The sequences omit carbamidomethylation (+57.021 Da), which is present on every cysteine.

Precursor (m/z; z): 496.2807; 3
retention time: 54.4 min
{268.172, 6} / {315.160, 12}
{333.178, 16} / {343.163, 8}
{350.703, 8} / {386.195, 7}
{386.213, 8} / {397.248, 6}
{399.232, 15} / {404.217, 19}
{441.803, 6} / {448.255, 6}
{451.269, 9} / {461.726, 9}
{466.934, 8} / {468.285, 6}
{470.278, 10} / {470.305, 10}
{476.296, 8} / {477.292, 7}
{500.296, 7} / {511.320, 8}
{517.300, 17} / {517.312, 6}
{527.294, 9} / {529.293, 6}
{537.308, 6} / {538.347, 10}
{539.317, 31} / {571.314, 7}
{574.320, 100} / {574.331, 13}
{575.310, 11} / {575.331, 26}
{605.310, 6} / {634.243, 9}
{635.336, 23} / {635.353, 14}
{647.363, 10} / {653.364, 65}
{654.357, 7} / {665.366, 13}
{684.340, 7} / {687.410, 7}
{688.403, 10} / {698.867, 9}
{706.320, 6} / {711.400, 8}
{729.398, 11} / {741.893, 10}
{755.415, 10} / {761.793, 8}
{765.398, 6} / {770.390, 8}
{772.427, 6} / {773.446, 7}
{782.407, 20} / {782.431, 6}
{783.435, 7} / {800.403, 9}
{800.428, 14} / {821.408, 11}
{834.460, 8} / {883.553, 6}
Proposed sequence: APVTVANFIGLAEGK
Confidence: high
Elemental formula: C68H111N17O20
Share of listed intensity explained: 39%
Backbone bonds with an ion: 8 of 14
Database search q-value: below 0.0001
Neutral mass: 1485.820 Da
Stretches of unproven order: A1-V5, E13-K15
Matched peaks:
333.18,y3+
404.22,y4+
517.30,y5+
574.32,y6+
687.41,y7+
834.46,y8+
468.29,b5+
539.32,b6+
653.36,b7+
800.43,b8+
635.35,b7-H2O+
782.43,b8-H2O+
397.25,int(PVTV)

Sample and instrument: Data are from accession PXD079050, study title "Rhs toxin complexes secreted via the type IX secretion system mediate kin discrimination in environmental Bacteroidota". Taxonomy: Chryseobacterium nematophagum. Experimental condition: material: culture supernatant (secreted proteins); time: overnight culture; extract: TCA precipitation. The proteins had been digested by trypsin. The measurements were made on timsTOF HT.